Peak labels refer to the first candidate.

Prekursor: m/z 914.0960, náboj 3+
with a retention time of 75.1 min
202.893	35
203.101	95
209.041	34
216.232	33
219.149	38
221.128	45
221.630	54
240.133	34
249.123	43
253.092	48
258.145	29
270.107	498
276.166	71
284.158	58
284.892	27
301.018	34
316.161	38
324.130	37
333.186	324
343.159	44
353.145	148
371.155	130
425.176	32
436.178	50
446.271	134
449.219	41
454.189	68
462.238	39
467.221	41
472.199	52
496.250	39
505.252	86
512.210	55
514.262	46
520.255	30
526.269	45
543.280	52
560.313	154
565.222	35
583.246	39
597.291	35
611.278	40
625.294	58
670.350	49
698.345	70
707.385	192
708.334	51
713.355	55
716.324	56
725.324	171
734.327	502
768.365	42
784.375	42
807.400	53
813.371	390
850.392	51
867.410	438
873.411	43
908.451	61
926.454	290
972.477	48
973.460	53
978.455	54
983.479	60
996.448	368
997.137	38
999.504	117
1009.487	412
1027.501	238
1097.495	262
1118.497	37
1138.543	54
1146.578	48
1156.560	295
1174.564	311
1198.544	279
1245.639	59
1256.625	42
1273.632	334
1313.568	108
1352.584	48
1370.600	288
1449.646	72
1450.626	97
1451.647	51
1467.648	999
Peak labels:
276.166	y2
333.186	y3
446.271	y4
560.313	y5
707.385	y6
867.410	y7
996.448	y8
1097.495	y9
1198.544	y10
1313.568	y11
1370.600	y12
1467.648	y13
734.327	y13++
203.101	b2
698.345	b7
813.371	b8
926.454	b9
1027.501	b10
514.262	b10++
1174.564	b11
1273.632	b12
316.161	y3-NH3
850.392	y7-NH3
978.455	y8-H2O
1352.584	y12-H2O
1449.646	y13-H2O
1450.626	y13-NH3
725.324	y13-H2O++
284.158	b3-H2O
543.280	b6-H2O
908.451	b9-H2O
1009.487	b10-H2O
505.252	b10-H2O++
1156.560	b11-H2O
670.350	a7
999.504	a10
1146.578	a11
1245.639	a12
221.128	int(TF-CO)
249.123	int(TF)
253.092	int(HD)
270.107	int(PGD)
324.130	int(AHD)
371.155	int(PGDT)
425.176	int(TAHD)
467.221	int(HDIT)
472.199	int(PGDTT)
Proposed sequence: TTVSTAHDITFVPGDTTEC(cam)FNLGTR
Estimated confidence: 99%
Modifications: carbamidomethylation on C19
Calculated monoisotopic mass: 2739.2810 Da
Mass error: -5.4 ppm
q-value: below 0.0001
Protein: Uncharacterized protein (NITMOv2_4800, A0A0K2GJN6)
Position in protein: 122-146
Measured neutral mass: 2739.266 Da

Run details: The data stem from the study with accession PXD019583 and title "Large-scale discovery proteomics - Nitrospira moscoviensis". Sample: Nitrospira moscoviensis. Experimental condition: run type: fraction series; strain: M-1; genome: NZ_CP011801.1; material: cells; medium: NOB mineral salts medium with nitrite; setting: membrane bioreactor, steady state; extract: soluble protein fraction, high pH reversed-phase fractionated; fraction: high pH fraction 6. Proteins were proteolysed with trypsin. The mass spectrometer used for acquisition was Q Exactive.